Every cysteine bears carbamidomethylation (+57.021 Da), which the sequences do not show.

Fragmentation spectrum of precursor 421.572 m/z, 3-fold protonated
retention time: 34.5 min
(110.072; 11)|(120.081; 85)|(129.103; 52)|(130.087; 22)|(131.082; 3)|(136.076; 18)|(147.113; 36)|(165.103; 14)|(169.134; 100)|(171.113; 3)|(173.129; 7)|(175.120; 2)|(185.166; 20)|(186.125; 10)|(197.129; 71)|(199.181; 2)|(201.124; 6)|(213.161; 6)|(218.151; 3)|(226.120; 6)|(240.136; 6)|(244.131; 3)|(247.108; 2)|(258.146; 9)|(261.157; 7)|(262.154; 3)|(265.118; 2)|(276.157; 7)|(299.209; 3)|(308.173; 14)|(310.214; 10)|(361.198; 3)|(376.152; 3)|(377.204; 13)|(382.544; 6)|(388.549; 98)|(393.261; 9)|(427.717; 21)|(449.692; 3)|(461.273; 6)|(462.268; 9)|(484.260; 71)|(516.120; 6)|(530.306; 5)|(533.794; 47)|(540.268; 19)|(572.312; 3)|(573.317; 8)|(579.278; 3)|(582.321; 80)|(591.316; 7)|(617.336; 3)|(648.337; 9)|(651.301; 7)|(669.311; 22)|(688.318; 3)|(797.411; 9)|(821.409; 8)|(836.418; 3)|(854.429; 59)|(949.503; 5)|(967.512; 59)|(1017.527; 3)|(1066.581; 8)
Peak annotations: y1-H2O at 129.103 | y1-NH3 at 130.087 | imm Y at 136.076 | y1 at 147.113 | a2 at 169.134 | int. LG at 171.113 | int. VL-CO at 185.166 | int. GK at 186.125 | b2 at 197.129 | int. VL at 213.161 | int. YT-H2O at 247.108 | y2-H2O at 258.146 | int. YT at 265.118 | y2 at 276.157 | int. LGK at 299.209 | int. PVL at 310.214 | y3 at 377.204 | y10^3 at 388.549 | y7^2 at 427.717 | y8^2 at 484.260 | y9^2 at 533.794 | y4 at 540.268 | y10-H2O^2 at 573.317 | y10^2 at 582.321 | y5-H2O at 651.301 | y5 at 669.311 | y6 at 797.411 | y7-H2O at 836.418 | y7 at 854.429 | y8-H2O at 949.503 | y8 at 967.512 | y9 at 1066.581
Possible sequences:
1. VPVLGKEYTEK (prob. 99%)
Mods: none; Formula: C58H95N13O18; Calculated mass: 1261.6918 Da; Matched intensity: 78%; Bond coverage: 10 of 10; Organism: Homo sapiens; Observed mass: 1261.694 Da; Residues whose order the peaks leave open: none

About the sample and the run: The sample was obtained from Homo sapiens. The peptides result from digestion with trypsin. Fragmentation by HCD.